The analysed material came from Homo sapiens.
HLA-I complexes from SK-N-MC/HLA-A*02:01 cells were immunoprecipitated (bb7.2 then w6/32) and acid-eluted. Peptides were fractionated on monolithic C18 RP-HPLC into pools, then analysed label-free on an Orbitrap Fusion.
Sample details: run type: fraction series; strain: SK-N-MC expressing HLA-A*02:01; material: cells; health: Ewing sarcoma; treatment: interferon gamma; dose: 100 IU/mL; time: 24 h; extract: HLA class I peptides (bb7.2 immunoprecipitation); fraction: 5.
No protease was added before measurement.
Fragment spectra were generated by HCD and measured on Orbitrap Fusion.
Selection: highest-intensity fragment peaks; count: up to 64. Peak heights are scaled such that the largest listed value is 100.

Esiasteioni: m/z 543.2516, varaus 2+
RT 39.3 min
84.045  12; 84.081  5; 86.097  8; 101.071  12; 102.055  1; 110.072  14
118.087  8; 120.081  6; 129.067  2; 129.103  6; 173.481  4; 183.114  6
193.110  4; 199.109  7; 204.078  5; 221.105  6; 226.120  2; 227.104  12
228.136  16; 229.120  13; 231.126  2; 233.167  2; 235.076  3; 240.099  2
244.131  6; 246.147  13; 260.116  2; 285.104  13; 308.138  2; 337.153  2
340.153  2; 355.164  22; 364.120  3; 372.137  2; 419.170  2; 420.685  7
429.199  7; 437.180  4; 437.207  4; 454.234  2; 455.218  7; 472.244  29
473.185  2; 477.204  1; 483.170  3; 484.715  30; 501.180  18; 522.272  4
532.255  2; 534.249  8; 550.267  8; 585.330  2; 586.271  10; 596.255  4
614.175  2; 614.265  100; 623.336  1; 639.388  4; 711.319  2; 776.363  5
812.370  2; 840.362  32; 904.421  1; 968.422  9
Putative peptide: HM[+15.9949]SELPEQV
Estimated probability: 99%
Mods: oxidation on M2; Elemental formula: C45H72N12O17S; Theoretical neutral mass: 1084.4859 Da; Precursor mass error: +2.5 ppm; Explained intensity: 85%; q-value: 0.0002; From protein: Zinc finger protein 131 (ZNF131, P52739); Protein's organism: Homo sapiens
Fragment ions:
84.045  12 [imm(E-H2O)]; 84.081  5 [?]; 86.097  8 [imm(L/I)]; 101.071  12 [imm(Q)]; 102.055  1 [imm(E)]; 110.072  14 [imm(H)]
118.087  8 [y1]; 120.081  6 [?]; 129.067  2 [?]; 129.103  6 [?]; 173.481  4 [?]; 183.114  6 [?]
193.110  4 [?]; 199.109  7 [internal PE-CO]; 204.078  5 [?]; 221.105  6 [b2-CH4SO]; 226.120  2 [?]; 227.104  12 [internal PE]
228.136  16 [y2-H2O]; 229.120  13 [y2-NH3]; 231.126  2 [?]; 233.167  2 [?]; 235.076  3 [internal M[+15.9949]S]; 240.099  2 [?]
244.131  6 [?]; 246.147  13 [y2]; 260.116  2 [?]; 285.104  13 [b2]; 308.138  2 [b3-CH4SO]; 337.153  2 [internal PEQ-H2O]
340.153  2 [?]; 355.164  22 [internal PEQ]; 364.120  3 [internal M[+15.9949]SE]; 372.137  2 [b3]; 419.170  2 [?]; 420.685  7 [b7²⁺]
429.199  7 [?]; 437.180  4 [b4-CH4SO]; 437.207  4 [?]; 454.234  2 [y4-H2O]; 455.218  7 [y4-NH3]; 472.244  29 [y4]
473.185  2 [a4]; 477.204  1 [internal M[+15.9949]SEL]; 483.170  3 [b4-H2O]; 484.715  30 [b8²⁺]; 501.180  18 [b4]; 522.272  4 [?]
532.255  2 [?]; 534.249  8 [prec-H2O²⁺]; 550.267  8 [b5-CH4SO]; 585.330  2 [y5]; 586.271  10 [a5]; 596.255  4 [b5-H2O]
614.175  2 [?]; 614.265  100 [b5]; 623.336  1 [?]; 639.388  4 [?]; 711.319  2 [b6]; 776.363  5 [b7-CH4SO]
812.370  2 [a7]; 840.362  32 [b7]; 904.421  1 [b8-CH4SO]; 968.422  9 [b8]